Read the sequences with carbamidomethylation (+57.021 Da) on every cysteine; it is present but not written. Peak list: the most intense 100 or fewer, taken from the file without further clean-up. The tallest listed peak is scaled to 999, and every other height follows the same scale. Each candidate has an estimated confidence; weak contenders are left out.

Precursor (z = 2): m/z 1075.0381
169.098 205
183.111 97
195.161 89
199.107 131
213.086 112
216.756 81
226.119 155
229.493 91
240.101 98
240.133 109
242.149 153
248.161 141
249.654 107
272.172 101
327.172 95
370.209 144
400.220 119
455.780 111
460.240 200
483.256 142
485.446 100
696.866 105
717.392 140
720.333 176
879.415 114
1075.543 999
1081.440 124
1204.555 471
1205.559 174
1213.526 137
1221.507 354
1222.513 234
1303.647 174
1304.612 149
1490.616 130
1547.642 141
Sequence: LQQVTFEVPTCEGKEQQK (prob. 90%)
Modifications: only the fixed ones; Precursor error: +4.4 ppm; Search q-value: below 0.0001; From protein: Synaptoporin (Synpr, Q8BGN8); Location: 51-68; Protein's organism: Mus musculus; Residues the ladder does not order: L1-Q2, V4-F6, E7-V8, P9-C11, E12-K18
Ions assigned:
- 242.15: b_2
- 370.21: b_3
- 717.39: b_6
- 1204.56: y_10
- 1205.56: y_10 isotope
- 1303.65: b_11

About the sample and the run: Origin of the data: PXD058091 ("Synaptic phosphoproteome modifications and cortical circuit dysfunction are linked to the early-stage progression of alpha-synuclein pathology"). Sample origin: Mus musculus. The sample: strain: C57; material: sensorimotor cortex homogenate; treatment: monomeric alpha-synuclein (control); time: 3 months post-injection; extract: phosphopeptide enrichment (PolyMAC). Enzyme: trypsin. MS/MS on Orbitrap Fusion Lumos, fragmentation by HCD.